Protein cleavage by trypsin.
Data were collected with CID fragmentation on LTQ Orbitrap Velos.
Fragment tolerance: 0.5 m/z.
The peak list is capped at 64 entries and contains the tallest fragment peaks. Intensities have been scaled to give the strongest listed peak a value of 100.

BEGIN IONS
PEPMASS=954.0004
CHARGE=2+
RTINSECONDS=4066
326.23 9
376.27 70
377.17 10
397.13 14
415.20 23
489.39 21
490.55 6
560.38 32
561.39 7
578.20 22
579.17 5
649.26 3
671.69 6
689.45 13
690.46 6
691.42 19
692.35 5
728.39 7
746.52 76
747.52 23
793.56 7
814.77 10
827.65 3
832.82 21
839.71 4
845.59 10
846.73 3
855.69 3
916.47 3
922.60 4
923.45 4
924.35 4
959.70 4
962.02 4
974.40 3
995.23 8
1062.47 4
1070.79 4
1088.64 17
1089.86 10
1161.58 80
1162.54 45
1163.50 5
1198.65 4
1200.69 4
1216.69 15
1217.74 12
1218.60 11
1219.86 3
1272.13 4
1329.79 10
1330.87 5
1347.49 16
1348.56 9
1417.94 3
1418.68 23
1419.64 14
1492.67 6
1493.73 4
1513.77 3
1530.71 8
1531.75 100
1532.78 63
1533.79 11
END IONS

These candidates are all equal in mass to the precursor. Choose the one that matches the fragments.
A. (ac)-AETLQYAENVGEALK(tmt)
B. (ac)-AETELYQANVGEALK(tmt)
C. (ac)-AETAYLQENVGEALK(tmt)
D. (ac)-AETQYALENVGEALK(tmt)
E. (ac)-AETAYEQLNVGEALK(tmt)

Option C: (ac)-AETAYLQENVGEALK(tmt).

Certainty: 99%
Assignments: 326.23 -> b3-18, 376.27 -> y1, 377.17 -> y1 13C, 397.13 -> b4-18, 415.20 -> b4, 489.39 -> y2, 490.55 -> y2 13C, 560.38 -> y3, 561.39 -> y3 13C, 578.20 -> b5, 579.17 -> b5 13C, 689.45 -> y4, 690.46 -> y4 13C, 691.42 -> b6, 692.35 -> b6 13C, 728.39 -> y5-18, 746.52 -> y5, 747.52 -> y5 13C, 827.65 -> y6-18, 845.59 -> y6, 846.73 -> y6 13C, 959.70 -> y7, 1062.47 -> b9, 1088.64 -> y8, 1161.58 -> b10, 1162.54 -> b10 13C, 1198.65 -> y9-18, 1200.69 -> b11-18, 1216.69 -> y9, 1217.74 -> y9 13C, 1218.60 -> b11, 1329.79 -> y10, 1330.87 -> y10 13C, 1347.49 -> b12, 1348.56 -> b12 13C, 1418.68 -> b13, 1419.64 -> b13 13C, 1513.77 -> b14-18, 1531.75 -> b14, 1532.78 -> b14 13C